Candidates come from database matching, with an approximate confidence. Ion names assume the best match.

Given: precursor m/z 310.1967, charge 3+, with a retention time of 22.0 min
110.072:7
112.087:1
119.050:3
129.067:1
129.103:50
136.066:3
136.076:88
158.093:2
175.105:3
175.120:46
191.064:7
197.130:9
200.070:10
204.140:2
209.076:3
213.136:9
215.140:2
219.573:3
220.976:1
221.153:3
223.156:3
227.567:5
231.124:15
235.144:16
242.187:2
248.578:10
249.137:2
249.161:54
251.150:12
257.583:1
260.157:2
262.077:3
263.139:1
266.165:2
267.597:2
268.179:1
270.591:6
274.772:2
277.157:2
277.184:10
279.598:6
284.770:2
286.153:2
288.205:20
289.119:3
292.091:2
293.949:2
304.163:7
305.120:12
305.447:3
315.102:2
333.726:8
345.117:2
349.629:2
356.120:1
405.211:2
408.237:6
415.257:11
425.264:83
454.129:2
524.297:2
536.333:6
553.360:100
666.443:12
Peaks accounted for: 110.072 Imm-H, 112.087 Imm-R-NH3, 136.076 Imm-Y, 158.093 y1-NH3, 175.120 y1, 213.136 y3^2+, 223.156 int HL-CO, 235.144 a2, 242.187 int IK, 249.161 int YI-CO, 251.150 int HL, 263.139 b2, 266.165 int KH, 277.157 int YI, 277.184 y4^2+, 288.205 y2, 333.726 y5^2+, 408.237 y3-NH3, 415.257 y6^2+, 425.264 y3, 536.333 y4-NH3, 553.360 y4, 666.443 y5
Best candidate: VYIKHLR
Est. probability: 0.99
Other contenders: none
Matched intensity: 71%
Backbone bonds with an ion: 6 of 6
From protein: Spermatogenesis-associated protein 13 (SPATA13, Q96N96)
Taxon: Homo sapiens
Observed mass: 927.568 Da
Order not shown by the fragments: none

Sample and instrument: Derived from Homo sapiens. Cleavage enzyme: trypsin. Fragmentation | HCD.